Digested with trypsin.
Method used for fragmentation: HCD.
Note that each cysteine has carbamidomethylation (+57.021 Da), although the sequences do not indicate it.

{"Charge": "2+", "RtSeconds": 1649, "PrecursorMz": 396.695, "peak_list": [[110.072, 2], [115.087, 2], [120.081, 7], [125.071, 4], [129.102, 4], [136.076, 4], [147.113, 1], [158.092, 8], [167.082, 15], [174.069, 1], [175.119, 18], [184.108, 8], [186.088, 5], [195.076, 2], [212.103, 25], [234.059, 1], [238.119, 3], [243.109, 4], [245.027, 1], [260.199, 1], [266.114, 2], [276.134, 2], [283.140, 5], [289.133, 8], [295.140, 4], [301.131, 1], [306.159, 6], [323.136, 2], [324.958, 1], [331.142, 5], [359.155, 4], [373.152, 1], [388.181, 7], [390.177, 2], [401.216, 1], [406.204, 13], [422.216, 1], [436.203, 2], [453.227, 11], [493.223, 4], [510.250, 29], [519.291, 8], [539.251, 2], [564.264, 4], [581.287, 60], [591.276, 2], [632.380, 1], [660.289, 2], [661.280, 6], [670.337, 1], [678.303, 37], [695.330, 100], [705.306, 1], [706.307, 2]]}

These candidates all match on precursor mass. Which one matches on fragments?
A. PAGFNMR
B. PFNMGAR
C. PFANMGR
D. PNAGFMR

Choice D (PNAGFMR).

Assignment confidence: 99%
Labelled peaks: 175.12 (y1), 306.16 (y2), 453.23 (y3), 510.25 (y4), 581.29 (y5), 695.33 (y6), 212.10 (b2), 283.14 (b3), 158.09 (y1-NH3), 289.13 (y2-NH3), 436.20 (y3-NH3), 493.22 (y4-NH3), 564.26 (y5-NH3), 678.30 (y6-NH3), 195.08 (b2-NH3), 266.11 (b3-NH3), 323.14 (b4-NH3), 184.11 (a2), 388.18 (prec-NH3 2+), 186.09 (int(NA)), 243.11 (int(NAG)), 276.13 (int(AGF)), 390.18 (int(NAGF)), 120.08 (imm F)